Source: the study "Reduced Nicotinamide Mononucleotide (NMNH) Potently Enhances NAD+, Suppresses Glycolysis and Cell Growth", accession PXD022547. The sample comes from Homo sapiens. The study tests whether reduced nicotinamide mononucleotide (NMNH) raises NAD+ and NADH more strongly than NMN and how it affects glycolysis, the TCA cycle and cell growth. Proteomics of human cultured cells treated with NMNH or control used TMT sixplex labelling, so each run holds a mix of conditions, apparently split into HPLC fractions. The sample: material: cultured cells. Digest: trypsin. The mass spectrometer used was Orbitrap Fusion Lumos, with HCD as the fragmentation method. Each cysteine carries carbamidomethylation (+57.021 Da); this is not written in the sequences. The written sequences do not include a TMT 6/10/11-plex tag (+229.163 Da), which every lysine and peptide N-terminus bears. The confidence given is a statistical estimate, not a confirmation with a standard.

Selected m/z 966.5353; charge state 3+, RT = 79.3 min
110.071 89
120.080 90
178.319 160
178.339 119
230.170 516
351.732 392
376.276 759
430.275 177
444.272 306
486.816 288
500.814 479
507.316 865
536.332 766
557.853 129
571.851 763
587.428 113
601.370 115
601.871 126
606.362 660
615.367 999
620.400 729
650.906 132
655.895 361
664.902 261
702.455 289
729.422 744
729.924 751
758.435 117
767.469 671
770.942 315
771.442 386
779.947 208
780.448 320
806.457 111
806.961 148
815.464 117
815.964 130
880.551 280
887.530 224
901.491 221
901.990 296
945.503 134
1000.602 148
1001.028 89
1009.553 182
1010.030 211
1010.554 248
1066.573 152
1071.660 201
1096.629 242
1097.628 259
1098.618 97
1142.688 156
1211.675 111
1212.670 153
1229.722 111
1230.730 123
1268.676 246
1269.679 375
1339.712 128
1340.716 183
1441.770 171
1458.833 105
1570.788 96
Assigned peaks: 376.276 = y1 +K, 507.316 = y2 +M, 620.400 = y3 +L, 767.469 = y4 +F, 880.551 = y5 +L, 1096.629 = y7 +SE, 1268.676 = y9 +GD, 1339.712 = y10 +A, 587.428 = b1 +K, 702.455 = b2 +N(+0.98), 351.732 = b2 2+, 887.530 = b4 +GQ, 444.272 = b4 2+, 500.814 = b5 2+ +L, 1071.660 = b6 +A, 536.332 = b6 2+, 1142.688 = b7 +A, 571.851 = b7 2+, 1229.722 = b8 +S, 615.367 = b8 2+, 664.902 = b9 2+ +V, 729.422 = b10 2+ +E, 779.947 = b11 2+ +T, 815.464 = b12 2+ +A, 901.491 = b14 2+ +GD, 606.362 = b8-H2O 2+, 655.895 = b9-H2O 2+, 770.942 = b11-H2O 2+, 806.457 = b12-H2O 2+, 120.080 = immonium F, 230.170 = intact tag, 729.924 = b10 2+ isotope, 771.442 = b11-H2O 2+ isotope, 780.448 = b11 2+ isotope, 806.961 = b12-H2O 2+ isotope, 815.964 = b12 2+ isotope, 901.990 = b14 2+ isotope, 1097.628 = y7 isotope, 1230.730 = b8 isotope, 1269.679 = y9 isotope, 1340.716 = y10 isotope
Candidates, best first:
1. KN(+0.98)GQLAASVETAGDSELFLMK [confident, 99%]
Chemical formula: C119[13C]12H216N27[15N]3O40S
Theoretical neutral mass: 2896.5824 Da
Precursor mass error: +0.6 ppm
Matched intensity: 82%
Order not shown by the fragments: G3-Q4, G13-D14, S15-E16